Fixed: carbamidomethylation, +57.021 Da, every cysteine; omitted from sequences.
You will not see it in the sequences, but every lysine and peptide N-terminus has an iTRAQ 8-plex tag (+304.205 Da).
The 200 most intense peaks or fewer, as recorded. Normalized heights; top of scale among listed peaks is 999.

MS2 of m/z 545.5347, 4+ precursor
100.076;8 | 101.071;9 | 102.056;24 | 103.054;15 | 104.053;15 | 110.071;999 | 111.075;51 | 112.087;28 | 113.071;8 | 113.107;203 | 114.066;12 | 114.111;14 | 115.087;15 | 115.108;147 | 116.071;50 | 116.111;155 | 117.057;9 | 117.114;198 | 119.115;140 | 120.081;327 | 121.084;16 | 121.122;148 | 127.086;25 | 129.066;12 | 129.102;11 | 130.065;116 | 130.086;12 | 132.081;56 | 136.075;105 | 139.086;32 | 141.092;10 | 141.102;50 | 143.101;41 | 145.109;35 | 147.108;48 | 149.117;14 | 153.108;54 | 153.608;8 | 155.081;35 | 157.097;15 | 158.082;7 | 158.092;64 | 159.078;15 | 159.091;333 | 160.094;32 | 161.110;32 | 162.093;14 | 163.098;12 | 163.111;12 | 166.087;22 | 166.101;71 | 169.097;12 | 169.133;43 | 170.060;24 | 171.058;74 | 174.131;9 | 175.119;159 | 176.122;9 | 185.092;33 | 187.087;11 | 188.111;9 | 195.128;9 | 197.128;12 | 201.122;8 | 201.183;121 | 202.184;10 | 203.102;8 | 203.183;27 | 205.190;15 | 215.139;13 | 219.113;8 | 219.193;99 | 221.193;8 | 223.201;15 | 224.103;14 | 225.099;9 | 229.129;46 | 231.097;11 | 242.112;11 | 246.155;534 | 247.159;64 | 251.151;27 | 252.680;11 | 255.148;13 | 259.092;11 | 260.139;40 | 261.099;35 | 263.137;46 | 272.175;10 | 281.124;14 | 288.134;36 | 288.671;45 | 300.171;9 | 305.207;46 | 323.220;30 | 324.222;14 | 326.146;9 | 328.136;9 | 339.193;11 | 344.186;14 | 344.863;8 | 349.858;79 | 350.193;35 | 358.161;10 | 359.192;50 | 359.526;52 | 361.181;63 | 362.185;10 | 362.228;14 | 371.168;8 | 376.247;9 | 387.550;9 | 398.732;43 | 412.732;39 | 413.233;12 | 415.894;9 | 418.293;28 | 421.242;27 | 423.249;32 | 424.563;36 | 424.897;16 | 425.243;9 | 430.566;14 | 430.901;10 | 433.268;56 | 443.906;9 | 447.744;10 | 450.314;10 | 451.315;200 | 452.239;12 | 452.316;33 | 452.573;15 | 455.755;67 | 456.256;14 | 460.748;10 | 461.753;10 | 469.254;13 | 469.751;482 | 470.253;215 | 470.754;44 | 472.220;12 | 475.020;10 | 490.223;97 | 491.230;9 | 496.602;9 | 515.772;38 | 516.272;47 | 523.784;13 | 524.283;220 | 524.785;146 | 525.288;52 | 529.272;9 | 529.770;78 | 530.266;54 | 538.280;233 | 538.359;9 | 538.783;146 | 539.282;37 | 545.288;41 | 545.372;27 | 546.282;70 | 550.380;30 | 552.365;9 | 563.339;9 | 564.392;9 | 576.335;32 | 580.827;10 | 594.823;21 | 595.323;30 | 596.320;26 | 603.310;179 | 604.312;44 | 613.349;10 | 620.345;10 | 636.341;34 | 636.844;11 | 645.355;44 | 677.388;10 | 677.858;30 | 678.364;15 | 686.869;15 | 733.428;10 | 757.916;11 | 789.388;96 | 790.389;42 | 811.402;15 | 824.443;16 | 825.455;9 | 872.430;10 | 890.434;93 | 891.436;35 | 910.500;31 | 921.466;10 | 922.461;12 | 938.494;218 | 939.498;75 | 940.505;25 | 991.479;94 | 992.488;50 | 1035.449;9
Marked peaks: immonium E = 102.056, immonium H = 110.071, immonium H M+1 = 111.075, immonium R-NH3 = 112.087, reporter = 113.107, reporter = 114.111, reporter = 115.108, reporter = 116.111, reporter = 117.114, reporter = 119.115, reporter = 121.122, y1-NH3 = 158.092, immonium W = 159.091, immonium W M+1 = 160.094, y1 = 175.119, y1 M+1 = 176.122, internal TT-H2O = 185.092, internal LT-H2O = 197.128, internal TT = 203.102, internal LT = 215.139, y2-NH3 = 229.129, y2 = 246.155, y2 M+1 = 247.159, internal HL = 251.151, internal TW-CO = 260.139, internal WL-CO = 272.175, internal TW = 288.134, b2^2 = 288.671, internal WL = 300.171, b3^2 = 339.193, internal LED = 358.161, b6^3 = 359.192, b6^3 M+1 = 359.526, y3 = 361.181, y3 M+1 = 362.185, b4^2 = 412.732, b4^2 M+1 = 413.233, b8^3 = 430.566, b8^3 M+1 = 430.901, b5-H2O^2 = 460.748, b5^2 = 469.751, b5^2 M+1 = 470.253, b5^2 M+2 = 470.754, y4-H2O = 472.220, y4 = 490.223, y4 M+1 = 491.230, b6-H2O^2 = 529.272, b6-NH3^2 = 529.770, b6-NH3^2 M+1 = 530.266, b6^2 = 538.280, b6^2 M+1 = 538.783, b6^2 M+2 = 539.282, b2 = 576.335, b7^2 = 594.823, b7^2 M+1 = 595.323, y5 = 603.310, y5 M+1 = 604.312, b8-H2O^2 = 636.341, b8-H2O^2 M+1 = 636.844, b3 = 677.388, b9-H2O^2 = 686.869, y6 = 789.388, y6 M+1 = 790.389, b4 = 824.443, y7-H2O = 872.430, y7 = 890.434, y7 M+1 = 891.436, a5 = 910.500, b5-NH3 = 921.466, b5 = 938.494, b5 M+1 = 939.498, b5 M+2 = 940.505, y8 = 991.479, y8 M+1 = 992.488
Ranking:
- RDTFNHLTTWLEDAR (confidence 0.99)
Mods: only the fixed ones
Formula: C89[13C]7H147N28[15N]O29
Precursor error: -1.3 ppm
Intensity explained: 62%
Bonds covered: 13 of 14
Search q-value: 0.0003

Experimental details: Proteins were cut into peptides with trypsin. The mass spectrometer used for acquisition was Q Exactive.